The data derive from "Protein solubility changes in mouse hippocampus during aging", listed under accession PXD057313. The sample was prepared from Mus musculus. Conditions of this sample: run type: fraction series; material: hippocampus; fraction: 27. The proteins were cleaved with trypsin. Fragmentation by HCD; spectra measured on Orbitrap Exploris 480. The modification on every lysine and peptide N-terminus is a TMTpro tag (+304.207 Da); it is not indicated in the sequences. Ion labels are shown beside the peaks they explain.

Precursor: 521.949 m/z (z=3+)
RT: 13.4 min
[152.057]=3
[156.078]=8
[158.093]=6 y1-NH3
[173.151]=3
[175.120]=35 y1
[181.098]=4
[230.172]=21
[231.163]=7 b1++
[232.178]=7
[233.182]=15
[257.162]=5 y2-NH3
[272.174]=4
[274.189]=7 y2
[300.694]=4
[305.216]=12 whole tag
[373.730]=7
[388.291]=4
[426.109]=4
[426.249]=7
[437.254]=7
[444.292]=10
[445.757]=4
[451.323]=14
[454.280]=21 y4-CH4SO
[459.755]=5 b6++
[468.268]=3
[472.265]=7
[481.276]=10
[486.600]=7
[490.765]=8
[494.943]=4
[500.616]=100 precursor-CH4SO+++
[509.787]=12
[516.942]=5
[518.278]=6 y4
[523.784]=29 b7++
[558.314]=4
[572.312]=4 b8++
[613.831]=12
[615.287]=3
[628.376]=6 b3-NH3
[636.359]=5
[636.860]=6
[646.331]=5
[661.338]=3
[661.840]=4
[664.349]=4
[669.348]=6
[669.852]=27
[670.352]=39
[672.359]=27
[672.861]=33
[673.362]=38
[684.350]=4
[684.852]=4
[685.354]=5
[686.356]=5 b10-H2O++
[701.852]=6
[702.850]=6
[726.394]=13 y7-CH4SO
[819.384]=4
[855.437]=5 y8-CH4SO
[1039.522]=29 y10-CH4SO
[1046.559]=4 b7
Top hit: RPSEGSQPM[Oxidation]VR [99%]
Mods: oxidation on M9 | Chemical formula: C58[13C]7H111N19[15N]2O21S | Cleavages seen: 6 of 10 | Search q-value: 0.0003 | Source protein: Calmodulin-regulated spectrin-associated protein 1 (Camsap1, A2AHC3) | Residues: 624-634 | Stretches of unproven order: P2-S6